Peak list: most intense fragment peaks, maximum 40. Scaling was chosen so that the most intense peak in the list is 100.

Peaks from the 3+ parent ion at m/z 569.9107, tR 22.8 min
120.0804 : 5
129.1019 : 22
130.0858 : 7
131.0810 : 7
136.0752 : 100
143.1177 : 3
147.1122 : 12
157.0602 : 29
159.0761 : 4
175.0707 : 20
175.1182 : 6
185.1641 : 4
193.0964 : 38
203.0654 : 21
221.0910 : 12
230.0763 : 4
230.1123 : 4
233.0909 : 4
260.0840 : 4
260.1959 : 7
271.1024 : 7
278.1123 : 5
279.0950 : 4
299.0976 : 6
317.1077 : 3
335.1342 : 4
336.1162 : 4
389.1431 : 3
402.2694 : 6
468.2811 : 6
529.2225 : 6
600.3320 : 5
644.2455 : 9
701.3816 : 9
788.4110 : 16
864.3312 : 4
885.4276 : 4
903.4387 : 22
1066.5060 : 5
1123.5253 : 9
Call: SDGGYGYDSTD[Carbamidomethyl]MAALK (confidence 15%); else SDGGYGYD[Carbamidomethyl]STDMAALK (confidence 10%); else SDGGYGYDSTDM[Carbamidomethyl]AALK (confidence 10%)
Precursor neutral mass: 1706.710 Da
Peak annotations (best match):
120.0804 : 5 unknown
129.1019 : 22 y1-H2O+
130.0858 : 7 y1-NH3+
131.0810 : 7 unknown
136.0752 : 100 Y immonium
143.1177 : 3 unknown
147.1122 : 12 y1+
157.0602 : 29 unknown
159.0761 : 4 unknown
175.0707 : 20 a2+
175.1182 : 6 unknown
185.1641 : 4 unknown
193.0964 : 38 int GY-CO
203.0654 : 21 b2+
221.0910 : 12 int GY
230.0763 : 4 int DGG
230.1123 : 4 unknown
233.0909 : 4 unknown
260.0840 : 4 b3+
260.1959 : 7 y2+
271.1024 : 7 unknown
278.1123 : 5 int GGY
279.0950 : 4 int YD
299.0976 : 6 b4-H2O+
317.1077 : 3 b4+
335.1342 : 4 int GGYG
336.1162 : 4 int GYD
389.1431 : 3 unknown
402.2694 : 6 y4+
468.2811 : 6 unknown
529.2225 : 6 unknown
600.3320 : 5 unknown
644.2455 : 9 unknown
701.3816 : 9 unknown
788.4110 : 16 unknown
864.3312 : 4 unknown
885.4276 : 4 unknown
903.4387 : 22 unknown
1066.5060 : 5 unknown
1123.5253 : 9 unknown

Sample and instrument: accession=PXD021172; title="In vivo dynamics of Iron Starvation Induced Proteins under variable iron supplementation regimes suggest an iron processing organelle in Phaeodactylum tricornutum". The origin of the sample is Phaeodactylum tricornutum. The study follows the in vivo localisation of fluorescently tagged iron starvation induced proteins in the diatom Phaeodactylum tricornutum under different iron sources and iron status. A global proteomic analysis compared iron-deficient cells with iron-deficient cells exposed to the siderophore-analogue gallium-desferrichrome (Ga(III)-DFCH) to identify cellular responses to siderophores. The sample: material: cells. Protein digestion was performed with trypsin. Run on Q Exactive Plus.